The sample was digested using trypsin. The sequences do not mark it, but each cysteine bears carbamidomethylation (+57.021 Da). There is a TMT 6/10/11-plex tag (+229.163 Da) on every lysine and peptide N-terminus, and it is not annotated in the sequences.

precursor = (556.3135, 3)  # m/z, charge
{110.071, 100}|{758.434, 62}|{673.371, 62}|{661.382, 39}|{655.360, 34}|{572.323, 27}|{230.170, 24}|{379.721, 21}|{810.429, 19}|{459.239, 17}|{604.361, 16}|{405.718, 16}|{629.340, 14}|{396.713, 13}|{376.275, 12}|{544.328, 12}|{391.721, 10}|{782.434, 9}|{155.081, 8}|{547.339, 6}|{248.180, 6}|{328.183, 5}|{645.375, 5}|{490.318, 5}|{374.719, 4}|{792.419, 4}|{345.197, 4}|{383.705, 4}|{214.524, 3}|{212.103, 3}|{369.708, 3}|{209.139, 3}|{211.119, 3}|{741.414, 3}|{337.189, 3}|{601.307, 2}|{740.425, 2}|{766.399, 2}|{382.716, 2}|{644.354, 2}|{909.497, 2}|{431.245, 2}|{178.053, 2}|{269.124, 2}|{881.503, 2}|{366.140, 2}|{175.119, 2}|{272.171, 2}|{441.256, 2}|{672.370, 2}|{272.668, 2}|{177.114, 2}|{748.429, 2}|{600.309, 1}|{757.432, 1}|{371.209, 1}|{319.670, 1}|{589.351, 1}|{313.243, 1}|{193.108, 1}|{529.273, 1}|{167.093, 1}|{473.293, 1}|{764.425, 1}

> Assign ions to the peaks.
mz,ion
110.071,imm. H
758.434,y6
673.371,b4
661.382,y5
655.360,b4-H2O
572.323,b3
230.170,cleaved tag
379.721,y6++
810.429,b5
459.239,b2
604.361,y4
405.718,b5++
396.713,b5-H2O++
376.275,y1
544.328,a3
782.434,a5
155.081,int. PG
547.339,y3
645.375,a4
490.318,y2
792.419,b5-H2O
345.197,b1
212.103,int. PGG
741.414,y6-NH3
644.354,y5-NH3
909.497,b6
431.245,a2
269.124,int. PGGG
881.503,a6
371.209,y6-NH3++
473.293,y2-NH3

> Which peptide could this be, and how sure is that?
DNITHVPGGGNK (99%)

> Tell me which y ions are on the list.
y1, y2, y3, y4, y5 and y6.

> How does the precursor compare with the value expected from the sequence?
The calculated m/z equals 556.3141; accordingly, the error equals -1.0 ppm.